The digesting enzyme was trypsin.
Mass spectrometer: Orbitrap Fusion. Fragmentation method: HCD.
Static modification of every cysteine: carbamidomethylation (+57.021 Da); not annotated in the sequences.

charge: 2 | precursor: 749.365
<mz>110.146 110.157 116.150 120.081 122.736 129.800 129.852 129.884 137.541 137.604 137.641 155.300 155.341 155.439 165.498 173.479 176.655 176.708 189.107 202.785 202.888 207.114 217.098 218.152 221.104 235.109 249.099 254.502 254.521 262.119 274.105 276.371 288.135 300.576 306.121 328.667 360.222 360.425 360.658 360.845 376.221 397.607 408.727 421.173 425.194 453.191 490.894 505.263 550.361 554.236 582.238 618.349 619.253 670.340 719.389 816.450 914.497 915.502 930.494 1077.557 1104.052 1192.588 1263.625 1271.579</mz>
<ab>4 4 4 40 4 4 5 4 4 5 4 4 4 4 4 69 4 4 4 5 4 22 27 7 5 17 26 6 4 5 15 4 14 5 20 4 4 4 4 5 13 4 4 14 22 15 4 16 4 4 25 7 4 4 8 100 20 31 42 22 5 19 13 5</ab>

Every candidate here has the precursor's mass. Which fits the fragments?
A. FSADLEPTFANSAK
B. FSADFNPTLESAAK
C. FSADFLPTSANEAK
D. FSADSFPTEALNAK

B. Matching the b and y ions to the spectrum gives 6 for A, 13 for B, 7 for C and 6 for D.

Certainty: 99%
Marked peaks:
* 218.152 = y2
* 376.221 = y4
* 505.263 = y5
* 618.349 = y6
* 719.389 = y7
* 816.450 = y8
* 408.727 = y8^2
* 930.494 = y9
* 1077.557 = y10
* 1192.588 = y11
* 1263.625 = y12
* 235.109 = b2
* 421.173 = b4
* 217.098 = b2-H2O
* 288.135 = b3-H2O
* 207.114 = a2
* 262.119 = int(FN)
* 274.105 = int(SAD)
* 120.081 = Imm-F